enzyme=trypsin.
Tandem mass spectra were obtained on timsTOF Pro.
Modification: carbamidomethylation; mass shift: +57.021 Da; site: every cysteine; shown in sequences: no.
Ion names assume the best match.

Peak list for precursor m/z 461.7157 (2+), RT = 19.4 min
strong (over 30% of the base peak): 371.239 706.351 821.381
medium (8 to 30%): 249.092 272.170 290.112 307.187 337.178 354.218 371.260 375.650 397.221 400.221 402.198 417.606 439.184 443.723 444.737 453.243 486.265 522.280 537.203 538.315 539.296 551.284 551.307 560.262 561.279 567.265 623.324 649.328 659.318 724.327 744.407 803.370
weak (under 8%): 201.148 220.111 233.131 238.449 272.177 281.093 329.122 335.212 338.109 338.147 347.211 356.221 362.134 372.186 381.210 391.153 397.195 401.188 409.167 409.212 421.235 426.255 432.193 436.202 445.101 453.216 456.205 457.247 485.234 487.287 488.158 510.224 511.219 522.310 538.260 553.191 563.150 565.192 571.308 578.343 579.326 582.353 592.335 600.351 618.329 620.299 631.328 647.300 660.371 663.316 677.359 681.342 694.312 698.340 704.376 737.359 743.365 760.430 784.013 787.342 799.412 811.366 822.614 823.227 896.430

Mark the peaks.
* 371.239 = y3
* 486.265 = y4
* 649.328 = y5
* 706.351 = y6
* 821.381 = y7
* 803.370 = y7-H2O

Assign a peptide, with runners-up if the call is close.
TDGYDPVR (99%)

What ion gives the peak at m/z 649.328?
The peak at m/z 649.328 is the ion y5, which here means the last 5 residues (YDPVR), charge 1+.

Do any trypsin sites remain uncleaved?
No, none.

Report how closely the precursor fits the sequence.
Calculated m/z: 461.7169; error: -2.6 ppm.

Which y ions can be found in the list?
y3, y4, y5, y6 and y7.